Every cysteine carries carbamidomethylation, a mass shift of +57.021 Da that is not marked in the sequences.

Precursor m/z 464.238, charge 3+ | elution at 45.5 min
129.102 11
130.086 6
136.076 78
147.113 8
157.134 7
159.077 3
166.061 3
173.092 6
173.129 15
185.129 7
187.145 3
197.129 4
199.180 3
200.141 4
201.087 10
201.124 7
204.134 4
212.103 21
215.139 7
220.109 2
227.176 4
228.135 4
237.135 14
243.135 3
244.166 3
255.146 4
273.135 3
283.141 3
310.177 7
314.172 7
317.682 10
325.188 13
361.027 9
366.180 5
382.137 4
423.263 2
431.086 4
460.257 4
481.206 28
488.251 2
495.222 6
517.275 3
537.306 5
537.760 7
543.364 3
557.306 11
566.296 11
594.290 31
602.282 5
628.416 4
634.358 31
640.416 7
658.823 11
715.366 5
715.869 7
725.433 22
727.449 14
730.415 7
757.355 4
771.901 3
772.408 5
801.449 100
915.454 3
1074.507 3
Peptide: VHEDIYPNIYK
Assignment confidence: 99%
Alternative assignments: none
Modifications: none
Calculated monoisotopic mass: 1389.6929 Da
Matched intensity: 43%
Protein match: Merozoite organizing protein, putative (PBANKA_0818000, A0A509AIM0)
Residues: 1045-1055
Taxon: Plasmodium berghei
Residues the ladder does not order: V1-H2
Assigned peaks: 129.102 is y1-H2O+, 130.086 is y1-NH3+, 136.076 is imm. Y, 147.113 is y1+, 237.135 is b2+, 310.177 is y2+, 317.682 is y5++, 325.188 is PNI internal, 366.180 is b3+, 382.137 is HED internal, 423.263 is y3+, 481.206 is b4+, 488.251 is IYPN internal, 495.222 is HEDI internal, 537.306 is y4+, 566.296 is a5+, 594.290 is b5+, 634.358 is y5+, 757.355 is b6+

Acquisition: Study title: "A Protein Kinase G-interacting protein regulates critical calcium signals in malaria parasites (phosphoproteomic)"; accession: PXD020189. Sample organism: Plasmodium berghei ANKA. Sample conditions: strain: ANKA. Digestion enzyme: trypsin. The mass spectrometer was Orbitrap Fusion Lumos.